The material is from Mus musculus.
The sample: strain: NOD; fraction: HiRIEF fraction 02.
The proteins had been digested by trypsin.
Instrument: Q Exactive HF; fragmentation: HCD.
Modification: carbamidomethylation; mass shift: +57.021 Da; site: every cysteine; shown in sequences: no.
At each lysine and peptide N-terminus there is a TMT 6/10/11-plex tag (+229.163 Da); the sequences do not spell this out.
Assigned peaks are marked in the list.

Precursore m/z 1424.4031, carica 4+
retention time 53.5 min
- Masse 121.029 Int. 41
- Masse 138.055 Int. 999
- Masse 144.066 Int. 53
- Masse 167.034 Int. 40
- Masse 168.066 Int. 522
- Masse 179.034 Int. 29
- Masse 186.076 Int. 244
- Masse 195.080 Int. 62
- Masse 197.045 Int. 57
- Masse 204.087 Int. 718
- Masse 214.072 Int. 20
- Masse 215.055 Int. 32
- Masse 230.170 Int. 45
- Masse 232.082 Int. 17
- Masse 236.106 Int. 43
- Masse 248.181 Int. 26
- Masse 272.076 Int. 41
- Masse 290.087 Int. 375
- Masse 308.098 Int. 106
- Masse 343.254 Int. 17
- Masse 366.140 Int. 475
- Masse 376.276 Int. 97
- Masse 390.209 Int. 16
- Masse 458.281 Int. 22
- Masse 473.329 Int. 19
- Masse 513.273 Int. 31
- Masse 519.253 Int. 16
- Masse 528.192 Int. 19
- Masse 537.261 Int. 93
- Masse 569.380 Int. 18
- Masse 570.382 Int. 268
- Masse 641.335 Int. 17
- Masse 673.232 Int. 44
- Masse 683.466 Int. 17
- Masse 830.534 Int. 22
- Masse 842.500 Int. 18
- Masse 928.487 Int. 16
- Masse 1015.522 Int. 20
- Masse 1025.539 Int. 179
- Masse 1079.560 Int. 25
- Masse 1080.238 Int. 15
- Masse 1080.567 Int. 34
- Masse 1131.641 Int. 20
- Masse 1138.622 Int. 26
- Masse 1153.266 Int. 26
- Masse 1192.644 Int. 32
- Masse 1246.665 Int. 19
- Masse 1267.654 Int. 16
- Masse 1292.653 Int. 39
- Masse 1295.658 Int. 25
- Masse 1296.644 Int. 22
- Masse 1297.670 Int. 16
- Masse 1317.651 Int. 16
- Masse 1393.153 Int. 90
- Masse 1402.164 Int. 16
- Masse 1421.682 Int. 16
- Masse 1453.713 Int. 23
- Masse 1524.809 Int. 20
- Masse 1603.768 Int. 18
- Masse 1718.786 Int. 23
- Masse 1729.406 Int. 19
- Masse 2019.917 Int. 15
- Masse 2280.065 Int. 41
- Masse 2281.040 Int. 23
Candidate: no peptide assigned